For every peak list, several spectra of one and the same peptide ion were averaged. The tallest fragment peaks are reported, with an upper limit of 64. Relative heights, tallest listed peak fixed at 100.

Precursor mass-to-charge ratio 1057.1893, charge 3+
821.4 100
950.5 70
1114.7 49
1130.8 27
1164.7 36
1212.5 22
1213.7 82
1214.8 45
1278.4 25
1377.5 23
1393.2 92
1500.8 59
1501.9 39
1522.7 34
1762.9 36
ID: [iTRAQ8plex]-NYLSQFGVATDFDENDVEHWLLPR (prob. 90%)
Formula: C137[13C]7H209N36[15N]O44; Calculated mass: 3168.5459 Da; Backbone bonds with an ion: 10 of 23; Species: Arabidopsis thaliana; Stretches of unproven order: N1-Q5, F6-G7, A9-D11, E14-N15, D16-V17, H19-L21, L22-R24
Peak annotations: 821.4 = y6; 950.5 = y7; 1114.7 = b7; 1130.8 = y19²⁺; 1164.7 = y9; 1213.7 = b8; 1214.8 = b8+i; 1393.2 = b21²⁺; 1500.8 = b11; 1501.9 = b11+i; 1522.7 = y12; 1762.9 = b13

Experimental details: Organism of origin: Arabidopsis thaliana. Fragmented by CID. Fragment tolerance: 0.5 m/z.